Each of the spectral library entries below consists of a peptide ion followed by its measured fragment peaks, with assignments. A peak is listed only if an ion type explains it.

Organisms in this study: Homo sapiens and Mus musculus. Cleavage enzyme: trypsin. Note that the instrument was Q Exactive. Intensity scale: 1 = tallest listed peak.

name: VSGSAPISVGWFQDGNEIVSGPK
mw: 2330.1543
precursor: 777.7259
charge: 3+
mass      intensity assignment
-----------------------------
101.072   0.103     Imm-Q
102.055   0.055     Imm-E
120.081   1.000     Imm-F
129.102   0.365     y1-H2O
130.087   0.060     y1-NH3
147.114   0.091     y1
159.091   0.327     Imm-W
159.113   0.086     a2
169.099   0.056     b2-H2O
173.129   0.102     IS-CO internal
187.108   0.059     b2
201.124   0.081     IS internal
244.109   0.091     GW internal
244.166   0.077     y2
276.135   0.084     FQ internal
301.188   0.177     y3
388.219   0.252     y4
391.164   0.065     FQD internal
487.290   0.076     y5
563.283   0.096     y11-H2O^2
600.367   0.075     y6
900.489   0.171     y9
1015.503  0.224     y10
1143.550  0.186     y11
1290.633  0.095     y12
Est. probability: 0.99